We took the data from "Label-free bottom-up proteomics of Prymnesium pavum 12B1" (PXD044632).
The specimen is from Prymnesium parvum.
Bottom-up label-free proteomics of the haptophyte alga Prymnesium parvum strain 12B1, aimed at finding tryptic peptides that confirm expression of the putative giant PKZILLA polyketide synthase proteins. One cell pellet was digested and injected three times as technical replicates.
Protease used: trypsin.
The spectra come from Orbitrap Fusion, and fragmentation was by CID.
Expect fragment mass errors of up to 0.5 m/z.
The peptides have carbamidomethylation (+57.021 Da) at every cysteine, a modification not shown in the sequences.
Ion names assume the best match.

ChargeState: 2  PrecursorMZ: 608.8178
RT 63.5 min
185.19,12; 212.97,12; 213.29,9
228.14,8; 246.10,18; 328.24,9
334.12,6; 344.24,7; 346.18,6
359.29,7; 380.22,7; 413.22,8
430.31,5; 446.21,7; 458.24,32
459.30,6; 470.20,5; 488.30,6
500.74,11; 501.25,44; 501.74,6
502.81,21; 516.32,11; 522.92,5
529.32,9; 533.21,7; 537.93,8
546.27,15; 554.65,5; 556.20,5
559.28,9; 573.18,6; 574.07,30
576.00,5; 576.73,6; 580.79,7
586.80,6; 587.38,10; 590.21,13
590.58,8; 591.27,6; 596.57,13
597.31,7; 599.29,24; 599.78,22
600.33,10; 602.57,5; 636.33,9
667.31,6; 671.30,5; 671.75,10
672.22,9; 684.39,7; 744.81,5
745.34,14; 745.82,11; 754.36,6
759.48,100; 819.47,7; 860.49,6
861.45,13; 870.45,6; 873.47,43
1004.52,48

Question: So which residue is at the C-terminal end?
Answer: Arginine (R).

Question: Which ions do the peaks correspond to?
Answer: 185.19 [a2], 213.29 [b2], 228.14 [y2-H2O], 246.10 [y2], 344.24 [b3], 359.29 [y3], 380.22 [y7(2+)], 430.31 [a4], 446.21 [y4], 458.24 [b4], 459.30 [b4+i], 502.81 [y9(2+)], 516.32 [y5-NH3], 533.21 [y5], 559.28 [y10(2+)], 599.78 [precursor-H2O(2+)], 667.31 [b6-NH3], 684.39 [b6], 754.36 [b7-NH3], 759.48 [y7], 873.47 [y8], 1004.52 [y9]

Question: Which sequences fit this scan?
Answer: VLMNPESSLAR
Assignment confidence: 0.99